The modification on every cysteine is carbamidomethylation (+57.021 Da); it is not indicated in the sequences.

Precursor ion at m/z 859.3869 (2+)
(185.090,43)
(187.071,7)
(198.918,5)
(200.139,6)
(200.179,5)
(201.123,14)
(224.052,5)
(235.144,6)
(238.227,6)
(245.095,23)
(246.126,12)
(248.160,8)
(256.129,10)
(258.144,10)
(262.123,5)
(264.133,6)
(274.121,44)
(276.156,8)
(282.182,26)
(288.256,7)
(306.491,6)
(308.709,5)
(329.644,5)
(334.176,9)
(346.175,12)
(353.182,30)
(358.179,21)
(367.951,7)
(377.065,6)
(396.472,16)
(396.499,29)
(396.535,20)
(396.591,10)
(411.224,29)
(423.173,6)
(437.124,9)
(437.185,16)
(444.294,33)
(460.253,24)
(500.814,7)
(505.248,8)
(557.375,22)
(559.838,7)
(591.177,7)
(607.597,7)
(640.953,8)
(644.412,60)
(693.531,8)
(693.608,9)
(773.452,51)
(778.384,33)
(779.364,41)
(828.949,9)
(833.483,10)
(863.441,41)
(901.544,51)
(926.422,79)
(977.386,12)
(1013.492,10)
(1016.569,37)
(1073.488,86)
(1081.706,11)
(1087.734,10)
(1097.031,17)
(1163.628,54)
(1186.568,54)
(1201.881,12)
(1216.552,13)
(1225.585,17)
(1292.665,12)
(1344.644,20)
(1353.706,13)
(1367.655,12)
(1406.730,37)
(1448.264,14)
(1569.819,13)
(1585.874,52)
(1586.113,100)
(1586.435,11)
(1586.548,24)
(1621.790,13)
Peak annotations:
248.16 y2 +TK
779.36 y7
926.42 y8 +F
1073.49 y9 +F
1186.57 y10 +L
187.07 b2 +DA
Rank 1: DATPM(+15.99)LFFSSNNETK
Probability correct: 0.90
Molecular formula: C74H112N18O27S; Theoretical neutral mass: 1716.7665 Da; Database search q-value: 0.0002; Source protein: 26S proteasome non-ATPase regulatory subunit 8 (G4M1T7); Position in protein: 203-217; Taxon: Schistosoma mansoni; Residues whose order the peaks leave open: D1-A2, T3-M5, S9-E13, T14-K15
Apparently also in the isolation window: SIPSPAIECGGTNEFDKESLGIVR (3+), giving b2 201.12, y4 444.29, y5 557.38, y6 644.41, y7 773.45, y8 901.54, y9 1016.57, y12 1406.73

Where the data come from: The sample under study is from Schistosoma mansoni. Reanalysis of shotgun proteomics data from dissected esophageal fragments of adult Schistosoma mansoni worms, aimed at characterising esophageal gland proteins (such as MEG proteins) as potential vaccine antigens. The original design compared esophageal fragments with the posterior male body as a reference proteome. The sample: material: esophageal fragment of adult worm; time: adult, 45 days after mouse infection. Protein digestion was performed with trypsin. What were the spectra measured on? Q Exactive HF.